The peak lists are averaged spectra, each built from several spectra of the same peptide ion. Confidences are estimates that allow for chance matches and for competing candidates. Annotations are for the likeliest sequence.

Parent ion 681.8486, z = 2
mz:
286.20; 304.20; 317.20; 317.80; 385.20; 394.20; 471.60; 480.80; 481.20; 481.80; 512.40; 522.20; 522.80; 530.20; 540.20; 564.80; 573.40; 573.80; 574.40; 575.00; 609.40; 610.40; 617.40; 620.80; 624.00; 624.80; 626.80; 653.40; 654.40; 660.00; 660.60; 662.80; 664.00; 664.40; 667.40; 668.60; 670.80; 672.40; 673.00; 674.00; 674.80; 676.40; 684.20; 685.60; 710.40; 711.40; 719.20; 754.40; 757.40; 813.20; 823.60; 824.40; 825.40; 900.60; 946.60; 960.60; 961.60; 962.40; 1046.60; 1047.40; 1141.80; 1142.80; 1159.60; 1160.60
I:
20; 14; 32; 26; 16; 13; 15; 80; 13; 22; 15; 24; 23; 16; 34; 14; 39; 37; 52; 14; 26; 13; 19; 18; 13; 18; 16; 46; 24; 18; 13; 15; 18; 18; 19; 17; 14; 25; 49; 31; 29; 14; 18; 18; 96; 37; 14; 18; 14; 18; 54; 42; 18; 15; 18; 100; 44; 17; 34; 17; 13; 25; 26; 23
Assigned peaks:
ion	m/z
y_3 +IGK	317.20
y_5 +YE	609.40
y_6 +T	710.40
y_7 +L	823.60
y_8 +H	960.60
y_8 2+	480.80
y_10 2+ +SV	573.80
b_3 +SES	304.20
b_5 +VH	540.20
b_6 +L	653.40
b_7 +T	754.40
b_9 +YE	1046.60
b_10 +I	1159.60
b_3-H2O	286.20
b_4-H2O	385.20
b_5-H2O	522.20
a_5	512.40
prec-H2O 2+	673.00
y_5 isotope	610.40
b_6 isotope	654.40
y_6 isotope	711.40
y_8 isotope	961.60
b_9 isotope	1047.40
b_10 isotope	1160.60
Proposed sequence: SESVHLTYEIGK (prob. 98%)
Modifications: none
Explained intensity: 53%

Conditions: The biological material was derived from Danio rerio. How were the ions fragmented? By CID. Expect fragment mass errors of up to 0.5 m/z.